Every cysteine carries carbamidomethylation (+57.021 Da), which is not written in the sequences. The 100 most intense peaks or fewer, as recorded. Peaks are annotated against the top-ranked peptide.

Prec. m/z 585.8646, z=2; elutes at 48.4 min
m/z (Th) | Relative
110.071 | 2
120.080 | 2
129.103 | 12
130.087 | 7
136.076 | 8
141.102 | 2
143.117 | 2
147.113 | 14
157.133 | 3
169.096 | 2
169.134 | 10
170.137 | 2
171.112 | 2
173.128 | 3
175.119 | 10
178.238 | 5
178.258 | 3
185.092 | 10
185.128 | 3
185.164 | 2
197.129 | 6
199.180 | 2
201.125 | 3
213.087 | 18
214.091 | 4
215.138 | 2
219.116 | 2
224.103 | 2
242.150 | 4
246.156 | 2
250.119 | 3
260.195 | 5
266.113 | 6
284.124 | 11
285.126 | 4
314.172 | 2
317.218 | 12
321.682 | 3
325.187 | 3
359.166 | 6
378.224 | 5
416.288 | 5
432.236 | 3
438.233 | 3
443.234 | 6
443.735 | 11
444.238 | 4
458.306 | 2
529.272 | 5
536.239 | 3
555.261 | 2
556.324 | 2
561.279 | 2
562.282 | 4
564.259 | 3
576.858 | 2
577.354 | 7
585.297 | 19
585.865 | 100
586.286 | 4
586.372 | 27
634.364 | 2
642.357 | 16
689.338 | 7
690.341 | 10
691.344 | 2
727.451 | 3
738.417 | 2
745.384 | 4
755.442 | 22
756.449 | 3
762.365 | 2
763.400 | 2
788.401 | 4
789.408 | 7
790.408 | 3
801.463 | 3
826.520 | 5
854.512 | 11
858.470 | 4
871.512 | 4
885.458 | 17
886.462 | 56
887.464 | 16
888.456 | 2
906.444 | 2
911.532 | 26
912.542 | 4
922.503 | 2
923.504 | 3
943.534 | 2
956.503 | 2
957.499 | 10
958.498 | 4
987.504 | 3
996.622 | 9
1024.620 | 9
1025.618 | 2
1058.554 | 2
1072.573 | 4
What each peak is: 147.113 = y1, 260.195 = y2, 317.218 = y3, 416.288 = y4, 359.166 = b3, 529.272 = b5, 642.357 = b6, 321.682 = b6++, 755.442 = b7, 378.224 = b7++, 854.512 = b8, 911.532 = b9, 1024.620 = b10, 129.103 = y1-H2O, 130.087 = y1-NH3, 738.417 = b7-NH3, 727.451 = a7, 826.520 = a8, 996.622 = a10, 576.858 = p-H2O++, 577.354 = p-NH3++, 585.865 = p++, 756.449 = b7 M+1, 912.542 = b9 M+1, 1025.618 = b10 M+1
Proposed peptides:
- RSDAVLLVGLK (99%)
Modified residues: none | Theoretical neutral mass: 1169.7132 Da | Matched intensity: 41% | Bond coverage: 7 of 10
Probable second peptide in the scan: DPAPVQEWAR [z=2] - 175.119 = y1, 213.087 = b2, 246.156 = y2, 284.124 = b3, 432.236 = y3, 561.279 = y4, 689.338 = y5, 788.401 = y6, 885.458 = y7

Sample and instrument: Taxon: Moorella thermoacetica ATCC 39073. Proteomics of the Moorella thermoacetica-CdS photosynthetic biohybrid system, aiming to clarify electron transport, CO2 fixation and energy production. Proteolysis: trypsin. These are HCD spectra acquired on Orbitrap Fusion Lumos.